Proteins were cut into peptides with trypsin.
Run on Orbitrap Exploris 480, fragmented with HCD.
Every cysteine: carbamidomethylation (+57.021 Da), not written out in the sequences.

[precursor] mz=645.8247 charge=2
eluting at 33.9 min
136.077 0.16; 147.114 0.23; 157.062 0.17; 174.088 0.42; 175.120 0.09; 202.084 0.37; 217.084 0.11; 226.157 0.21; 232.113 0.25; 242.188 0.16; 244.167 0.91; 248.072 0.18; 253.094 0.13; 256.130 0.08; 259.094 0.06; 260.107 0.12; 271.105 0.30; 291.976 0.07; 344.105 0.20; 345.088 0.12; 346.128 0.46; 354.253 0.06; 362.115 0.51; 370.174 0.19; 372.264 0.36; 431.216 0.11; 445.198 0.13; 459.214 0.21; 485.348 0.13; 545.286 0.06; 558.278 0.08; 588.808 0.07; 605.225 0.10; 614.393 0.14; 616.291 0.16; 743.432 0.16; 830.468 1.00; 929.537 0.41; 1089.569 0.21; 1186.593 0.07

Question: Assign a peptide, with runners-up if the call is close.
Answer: {"NSCVSEEIKPK": 0.99}

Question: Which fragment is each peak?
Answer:
- 147.114: y1
- 174.088: a2
- 202.084: b2
- 217.084: internal SE
- 226.157: y2-H2O
- 232.113: internal CV-CO
- 242.188: internal IK
- 244.167: y2
- 248.072: internal SC
- 259.094: internal EE
- 260.107: internal CV
- 344.105: b3-H2O
- 345.088: b3-NH3
- 346.128: internal SEE
- 354.253: y3-H2O
- 362.115: b3
- 372.264: y3
- 445.198: internal VSEE
- 459.214: internal SEEI
- 485.348: y4
- 545.286: y9^2
- 588.808: y10^2
- 614.393: y5
- 743.432: y6
- 830.468: y7
- 929.537: y8
- 1089.569: y9